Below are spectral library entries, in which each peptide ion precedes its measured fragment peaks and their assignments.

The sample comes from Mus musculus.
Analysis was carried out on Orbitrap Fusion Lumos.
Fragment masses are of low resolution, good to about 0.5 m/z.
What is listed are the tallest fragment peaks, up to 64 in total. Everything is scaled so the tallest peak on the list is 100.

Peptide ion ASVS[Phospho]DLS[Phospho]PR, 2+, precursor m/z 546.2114
[
mz=129.07 y=27
mz=130.11 y=18
mz=131.05 y=10
mz=136.04 y=100
mz=143.00 y=12
mz=147.10 y=26
mz=152.03 y=52
mz=157.04 y=14 assignment=y1-H2O
mz=159.12 y=24 assignment=b2
mz=169.06 y=18
mz=173.14 y=16
mz=175.12 y=37 assignment=y1
mz=185.15 y=40
mz=187.09 y=16
mz=199.07 y=11
mz=201.16 y=22
mz=213.12 y=17
mz=215.14 y=12
mz=227.15 y=10
mz=229.08 y=9
mz=231.11 y=11
mz=244.20 y=16
mz=246.08 y=13
mz=249.03 y=10
mz=258.14 y=12 assignment=b3
mz=260.26 y=10
mz=262.10 y=12
mz=267.13 y=9
mz=271.10 y=11
mz=272.14 y=35 assignment=y2
mz=273.16 y=11
mz=288.25 y=15
mz=293.14 y=9
mz=312.03 y=10
mz=317.28 y=9
mz=330.14 y=10
mz=341.25 y=13 assignment=y3-H3PO4
mz=343.16 y=9
mz=347.27 y=9
mz=359.36 y=10
mz=369.43 y=12
mz=375.30 y=9
mz=410.28 y=10
mz=415.13 y=9
mz=418.23 y=10
mz=428.03 y=14
mz=429.42 y=10
mz=437.30 y=9
mz=448.31 y=12
mz=452.49 y=13
mz=454.27 y=14 assignment=y4-H3PO4
mz=466.23 y=12
mz=474.32 y=14
mz=477.18 y=9
mz=479.15 y=10
mz=483.38 y=12
mz=484.37 y=12
mz=502.35 y=42
mz=528.29 y=15
mz=585.33 y=15
mz=638.35 y=15
mz=639.29 y=9
mz=666.41 y=10
mz=879.54 y=12
]
Confidence: firm

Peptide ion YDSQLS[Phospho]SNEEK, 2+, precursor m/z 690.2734
[
mz=129.13 y=18 assignment=y1-H2O
mz=130.09 y=12
mz=136.02 y=100
mz=137.06 y=7
mz=147.08 y=16 assignment=y1
mz=152.07 y=16
mz=175.15 y=16
mz=207.12 y=7
mz=216.22 y=12
mz=226.16 y=6
mz=233.17 y=15
mz=251.12 y=25 assignment=a2
mz=258.14 y=11 assignment=y2-H2O
mz=272.21 y=7
mz=276.18 y=10 assignment=y2
mz=279.12 y=23 assignment=b2
mz=280.11 y=7
mz=313.20 y=7
mz=330.05 y=6
mz=331.15 y=6
mz=348.14 y=16 assignment=b3-H2O
mz=366.12 y=9 assignment=b3
mz=387.12 y=6
mz=405.20 y=6 assignment=y3
mz=428.18 y=8
mz=441.65 y=8
mz=442.40 y=7
mz=475.84 y=7
mz=484.35 y=6
mz=489.99 y=6
mz=498.33 y=8
mz=505.82 y=7
mz=513.49 y=6
mz=522.82 y=9
mz=527.16 y=6
mz=531.99 y=7
mz=535.35 y=11
mz=538.24 y=7
mz=539.09 y=6
mz=543.96 y=17
mz=553.13 y=33
mz=556.29 y=6
mz=572.25 y=7
mz=584.39 y=7
mz=592.18 y=10
mz=592.87 y=23
mz=601.80 y=13
mz=606.31 y=8 assignment=y5
mz=632.26 y=7
mz=640.91 y=7
mz=641.73 y=11 assignment=prec-H3PO4^2
mz=642.50 y=6
mz=646.35 y=9
mz=658.29 y=8
mz=672.35 y=11
mz=675.28 y=18 assignment=y6-H3PO4
mz=676.42 y=8
mz=773.44 y=7 assignment=y6
mz=788.38 y=26 assignment=y7-H3PO4
mz=789.43 y=12 assignment=y7-H3PO4 iso1
mz=899.44 y=6
mz=1003.53 y=13 assignment=y9-H3PO4
mz=1004.49 y=7 assignment=y9-H3PO4 iso1
mz=1118.56 y=7 assignment=y10-H3PO4
]
Confidence: good